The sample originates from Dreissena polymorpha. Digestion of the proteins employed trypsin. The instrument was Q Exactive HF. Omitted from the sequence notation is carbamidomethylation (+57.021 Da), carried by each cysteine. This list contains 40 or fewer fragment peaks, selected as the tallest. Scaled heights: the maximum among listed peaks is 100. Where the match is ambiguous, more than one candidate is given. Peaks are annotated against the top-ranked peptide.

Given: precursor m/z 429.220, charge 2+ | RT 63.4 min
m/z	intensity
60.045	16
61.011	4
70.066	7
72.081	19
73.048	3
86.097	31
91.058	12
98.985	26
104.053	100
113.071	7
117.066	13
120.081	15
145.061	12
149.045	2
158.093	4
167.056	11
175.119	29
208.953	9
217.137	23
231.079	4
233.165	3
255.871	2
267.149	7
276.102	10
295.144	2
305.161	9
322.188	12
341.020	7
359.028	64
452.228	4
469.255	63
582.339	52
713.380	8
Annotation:
  175.119 y1
  322.188 y2
  469.255 y3
  582.339 y4
  713.380 y5
  145.061 b2
  276.102 b3
  158.093 y1-NH3
  305.161 y2-NH3
  452.228 y3-NH3
  60.045 a1
  117.066 a2
  267.149 internal-FF-CO
  295.144 internal-FF
  86.097 imm L/I
  104.053 imm M
  120.081 imm F
Peptide: SGMIFFR
Posterior probability: 99%
Theoretical neutral mass: 856.4265 Da
Intensity explained: 66%
Backbone bonds with an ion: 5 of 6
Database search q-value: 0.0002
Source protein: Serine hydroxymethyltransferase (DPMN_026357, A0A9D4RE75)
Protein positions: 263-269
Protein's organism: Dreissena polymorpha